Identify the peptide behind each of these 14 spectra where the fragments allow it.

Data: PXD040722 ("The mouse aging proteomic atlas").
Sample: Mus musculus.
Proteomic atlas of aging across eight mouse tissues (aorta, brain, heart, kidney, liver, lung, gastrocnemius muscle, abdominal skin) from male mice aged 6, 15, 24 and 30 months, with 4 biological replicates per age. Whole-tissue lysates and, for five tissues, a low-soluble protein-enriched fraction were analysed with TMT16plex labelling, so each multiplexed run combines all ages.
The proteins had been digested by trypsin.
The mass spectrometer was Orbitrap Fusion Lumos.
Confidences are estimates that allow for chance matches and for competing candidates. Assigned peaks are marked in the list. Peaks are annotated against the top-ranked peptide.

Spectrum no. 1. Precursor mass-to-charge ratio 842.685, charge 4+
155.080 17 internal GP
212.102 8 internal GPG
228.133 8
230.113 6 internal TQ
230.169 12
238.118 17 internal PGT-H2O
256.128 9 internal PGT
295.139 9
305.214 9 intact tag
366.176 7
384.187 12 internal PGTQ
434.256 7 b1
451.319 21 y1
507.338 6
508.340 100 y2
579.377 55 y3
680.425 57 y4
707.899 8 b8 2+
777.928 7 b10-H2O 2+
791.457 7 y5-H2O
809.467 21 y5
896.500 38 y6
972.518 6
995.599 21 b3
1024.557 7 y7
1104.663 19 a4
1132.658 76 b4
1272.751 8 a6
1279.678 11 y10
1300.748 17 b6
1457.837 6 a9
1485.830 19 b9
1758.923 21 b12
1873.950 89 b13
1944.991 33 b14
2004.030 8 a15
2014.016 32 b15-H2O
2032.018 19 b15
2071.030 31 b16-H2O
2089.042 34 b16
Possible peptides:
1) [+304.2071]-EK[+304.2071]EHPAGGASGEDASGPGTQSETAGK[+304.2071] - 0.99
Explained intensity: 95%

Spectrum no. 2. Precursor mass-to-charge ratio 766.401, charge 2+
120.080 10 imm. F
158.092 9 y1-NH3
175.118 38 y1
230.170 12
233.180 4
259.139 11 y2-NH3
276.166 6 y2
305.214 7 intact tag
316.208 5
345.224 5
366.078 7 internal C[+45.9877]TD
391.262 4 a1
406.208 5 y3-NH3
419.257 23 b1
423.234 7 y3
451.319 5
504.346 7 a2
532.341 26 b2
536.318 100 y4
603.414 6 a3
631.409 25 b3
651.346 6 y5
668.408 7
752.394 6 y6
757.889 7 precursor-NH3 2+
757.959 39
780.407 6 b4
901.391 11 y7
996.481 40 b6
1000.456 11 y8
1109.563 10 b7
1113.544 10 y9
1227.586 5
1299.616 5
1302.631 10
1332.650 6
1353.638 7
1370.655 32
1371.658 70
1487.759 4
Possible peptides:
1) [+304.2071]-NLVC[+45.9877]TDLFTR - 0.90

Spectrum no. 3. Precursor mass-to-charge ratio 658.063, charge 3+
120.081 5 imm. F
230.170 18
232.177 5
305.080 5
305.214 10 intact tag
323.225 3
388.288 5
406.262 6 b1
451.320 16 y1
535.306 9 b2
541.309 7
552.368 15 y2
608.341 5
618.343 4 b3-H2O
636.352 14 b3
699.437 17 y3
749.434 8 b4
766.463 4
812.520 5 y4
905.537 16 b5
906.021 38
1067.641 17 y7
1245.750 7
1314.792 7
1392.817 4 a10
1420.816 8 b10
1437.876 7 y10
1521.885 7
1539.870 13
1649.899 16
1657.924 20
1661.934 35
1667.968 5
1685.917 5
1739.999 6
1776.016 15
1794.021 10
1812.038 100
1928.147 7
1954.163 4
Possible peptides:
1) [+304.2071]-TETIRPASIFTK[+304.2071] - 0.99
Explained intensity: 32%

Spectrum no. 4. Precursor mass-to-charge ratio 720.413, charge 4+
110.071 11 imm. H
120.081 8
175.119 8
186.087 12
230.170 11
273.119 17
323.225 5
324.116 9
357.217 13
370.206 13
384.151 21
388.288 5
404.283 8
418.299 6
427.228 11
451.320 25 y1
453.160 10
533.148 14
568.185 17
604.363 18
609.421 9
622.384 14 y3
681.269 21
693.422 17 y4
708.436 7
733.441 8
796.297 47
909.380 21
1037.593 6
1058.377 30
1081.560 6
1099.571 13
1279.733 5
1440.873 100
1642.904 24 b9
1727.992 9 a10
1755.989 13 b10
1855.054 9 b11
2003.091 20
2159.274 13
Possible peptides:
1) [+304.2071]-ELK[+304.2071]EHGPENIVM[+15.9949]AIAGNK[+304.2071] - 0.90
Explained intensity: 19%

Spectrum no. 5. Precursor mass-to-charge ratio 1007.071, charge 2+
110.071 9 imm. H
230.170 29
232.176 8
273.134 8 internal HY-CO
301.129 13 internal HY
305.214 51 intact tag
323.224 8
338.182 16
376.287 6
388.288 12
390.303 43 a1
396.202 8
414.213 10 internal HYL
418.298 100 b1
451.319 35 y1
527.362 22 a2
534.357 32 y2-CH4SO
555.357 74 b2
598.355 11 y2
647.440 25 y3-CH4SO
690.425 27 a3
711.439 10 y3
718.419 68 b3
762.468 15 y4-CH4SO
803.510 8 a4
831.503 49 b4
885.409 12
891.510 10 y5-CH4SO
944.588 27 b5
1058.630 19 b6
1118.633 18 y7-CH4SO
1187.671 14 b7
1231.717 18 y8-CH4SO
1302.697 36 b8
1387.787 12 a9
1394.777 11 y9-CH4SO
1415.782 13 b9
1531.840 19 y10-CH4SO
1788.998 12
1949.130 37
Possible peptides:
1) [+304.2071]-IHYLLNEDIM[+15.9949]K[+304.2071] - 0.99
Explained intensity: 84%

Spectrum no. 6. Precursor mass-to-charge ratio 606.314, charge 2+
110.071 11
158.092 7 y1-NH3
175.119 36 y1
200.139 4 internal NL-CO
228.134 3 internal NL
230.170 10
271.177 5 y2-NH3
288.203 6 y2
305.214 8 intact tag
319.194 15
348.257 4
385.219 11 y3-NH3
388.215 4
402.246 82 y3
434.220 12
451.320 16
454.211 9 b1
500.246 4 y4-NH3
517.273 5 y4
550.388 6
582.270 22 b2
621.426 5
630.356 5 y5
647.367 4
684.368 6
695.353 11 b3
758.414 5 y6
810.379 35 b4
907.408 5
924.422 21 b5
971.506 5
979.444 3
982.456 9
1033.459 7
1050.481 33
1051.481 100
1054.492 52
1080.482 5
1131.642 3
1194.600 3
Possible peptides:
1) [+304.2071]-C[+45.9877]QLDNLR - 0.90

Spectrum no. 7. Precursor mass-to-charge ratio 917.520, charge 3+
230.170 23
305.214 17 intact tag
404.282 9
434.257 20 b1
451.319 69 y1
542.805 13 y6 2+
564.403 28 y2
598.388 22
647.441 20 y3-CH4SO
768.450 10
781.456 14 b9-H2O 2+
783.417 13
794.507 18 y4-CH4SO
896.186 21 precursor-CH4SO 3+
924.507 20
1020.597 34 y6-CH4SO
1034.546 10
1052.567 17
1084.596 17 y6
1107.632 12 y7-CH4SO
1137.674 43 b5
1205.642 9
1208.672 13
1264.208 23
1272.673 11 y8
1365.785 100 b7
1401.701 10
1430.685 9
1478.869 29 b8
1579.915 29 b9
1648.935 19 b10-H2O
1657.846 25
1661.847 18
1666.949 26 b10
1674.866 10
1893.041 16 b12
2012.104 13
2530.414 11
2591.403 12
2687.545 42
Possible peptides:
1) [+304.2071]-EGVK[+304.2071]DIDITSPEFM[+15.9949]IK[+304.2071] - 0.99
Explained intensity: 63%

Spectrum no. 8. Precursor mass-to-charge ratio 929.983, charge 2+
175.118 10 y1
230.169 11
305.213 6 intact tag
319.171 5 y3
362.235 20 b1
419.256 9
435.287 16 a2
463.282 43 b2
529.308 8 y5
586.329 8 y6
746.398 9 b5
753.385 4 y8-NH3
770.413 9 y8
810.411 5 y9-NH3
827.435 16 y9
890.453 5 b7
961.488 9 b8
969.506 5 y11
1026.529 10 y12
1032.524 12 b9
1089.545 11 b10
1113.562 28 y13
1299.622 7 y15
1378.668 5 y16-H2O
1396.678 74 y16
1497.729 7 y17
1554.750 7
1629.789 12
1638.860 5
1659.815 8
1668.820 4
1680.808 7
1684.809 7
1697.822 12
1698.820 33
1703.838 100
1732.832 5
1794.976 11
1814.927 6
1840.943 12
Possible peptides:
1) [+304.2071]-GTPGESGAAGPSGPIGSR - 0.99
Explained intensity: 57%

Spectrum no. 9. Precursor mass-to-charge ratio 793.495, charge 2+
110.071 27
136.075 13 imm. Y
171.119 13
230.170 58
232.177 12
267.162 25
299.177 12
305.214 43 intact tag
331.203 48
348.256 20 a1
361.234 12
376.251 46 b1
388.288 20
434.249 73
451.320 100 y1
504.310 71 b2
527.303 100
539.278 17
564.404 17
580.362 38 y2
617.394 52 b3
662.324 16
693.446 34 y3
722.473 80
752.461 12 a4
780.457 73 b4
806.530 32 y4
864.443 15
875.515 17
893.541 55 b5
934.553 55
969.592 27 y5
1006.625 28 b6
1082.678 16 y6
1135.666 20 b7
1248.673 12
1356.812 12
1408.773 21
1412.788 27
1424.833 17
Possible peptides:
1) [+304.2071]-AQLYLLEK[+304.2071] - 0.99
Explained intensity: 49%

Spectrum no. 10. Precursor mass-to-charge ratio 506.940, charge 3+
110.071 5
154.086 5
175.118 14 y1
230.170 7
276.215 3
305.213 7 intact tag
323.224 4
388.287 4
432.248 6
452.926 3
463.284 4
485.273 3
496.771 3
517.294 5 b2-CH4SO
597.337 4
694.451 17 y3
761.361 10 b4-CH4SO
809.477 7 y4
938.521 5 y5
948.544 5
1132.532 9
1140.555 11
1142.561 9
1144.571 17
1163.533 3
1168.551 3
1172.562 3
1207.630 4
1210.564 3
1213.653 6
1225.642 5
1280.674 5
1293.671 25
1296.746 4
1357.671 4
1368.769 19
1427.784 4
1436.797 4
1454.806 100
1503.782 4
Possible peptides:
1) [+304.2071]-M[+15.9949]EEDK[+304.2071]SR - 0.90
Explained intensity: 18%

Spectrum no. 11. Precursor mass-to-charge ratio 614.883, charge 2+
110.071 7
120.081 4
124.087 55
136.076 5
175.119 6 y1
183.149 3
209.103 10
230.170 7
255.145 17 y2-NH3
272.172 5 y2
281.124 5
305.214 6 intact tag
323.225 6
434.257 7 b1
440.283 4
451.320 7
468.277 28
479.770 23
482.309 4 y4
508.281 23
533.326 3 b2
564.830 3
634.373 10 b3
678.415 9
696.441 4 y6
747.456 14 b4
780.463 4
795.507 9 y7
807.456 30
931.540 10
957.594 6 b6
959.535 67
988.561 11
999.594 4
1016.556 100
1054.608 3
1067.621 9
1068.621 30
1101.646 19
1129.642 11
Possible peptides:
1) [+304.2071]-EVTLPLPR - 0.80

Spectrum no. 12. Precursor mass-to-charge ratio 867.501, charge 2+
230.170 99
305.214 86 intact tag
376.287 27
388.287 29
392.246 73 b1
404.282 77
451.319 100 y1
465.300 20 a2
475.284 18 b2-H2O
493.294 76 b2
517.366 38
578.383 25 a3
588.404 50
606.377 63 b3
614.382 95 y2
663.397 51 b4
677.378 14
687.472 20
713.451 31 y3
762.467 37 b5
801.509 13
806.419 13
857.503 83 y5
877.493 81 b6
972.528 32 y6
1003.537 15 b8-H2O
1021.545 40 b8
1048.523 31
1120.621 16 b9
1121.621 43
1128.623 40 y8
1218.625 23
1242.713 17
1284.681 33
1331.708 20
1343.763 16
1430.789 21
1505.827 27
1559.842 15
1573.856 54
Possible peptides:
1) [+304.2071]-STIGVDGSVYK[+304.2071] - 0.99
Explained intensity: 59%

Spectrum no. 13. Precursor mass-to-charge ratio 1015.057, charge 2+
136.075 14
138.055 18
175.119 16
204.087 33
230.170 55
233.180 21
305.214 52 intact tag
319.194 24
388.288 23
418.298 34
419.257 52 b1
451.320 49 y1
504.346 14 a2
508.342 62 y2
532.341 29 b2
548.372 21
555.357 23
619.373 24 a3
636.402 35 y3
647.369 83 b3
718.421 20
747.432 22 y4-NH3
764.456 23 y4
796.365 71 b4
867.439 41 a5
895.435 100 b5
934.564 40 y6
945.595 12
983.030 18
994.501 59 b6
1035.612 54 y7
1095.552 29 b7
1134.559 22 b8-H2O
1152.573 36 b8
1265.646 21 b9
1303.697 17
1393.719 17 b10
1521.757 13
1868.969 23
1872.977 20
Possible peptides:
1) [+304.2071]-NLDC[+45.9877]VVTGLQQGK[+304.2071] - 0.90

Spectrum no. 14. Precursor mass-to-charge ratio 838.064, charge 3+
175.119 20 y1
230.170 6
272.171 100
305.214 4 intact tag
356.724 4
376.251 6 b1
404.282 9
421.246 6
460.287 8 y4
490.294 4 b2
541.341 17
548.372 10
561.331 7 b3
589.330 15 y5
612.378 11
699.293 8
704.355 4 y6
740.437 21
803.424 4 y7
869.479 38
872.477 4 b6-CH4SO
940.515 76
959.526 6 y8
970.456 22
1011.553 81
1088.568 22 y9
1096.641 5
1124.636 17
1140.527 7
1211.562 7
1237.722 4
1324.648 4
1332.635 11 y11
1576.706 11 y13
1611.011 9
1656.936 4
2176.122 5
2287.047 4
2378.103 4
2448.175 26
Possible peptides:
1) [+304.2071]-ANAM[+15.9949]LDEDEDERVDETALR - 0.99
Explained intensity: 20%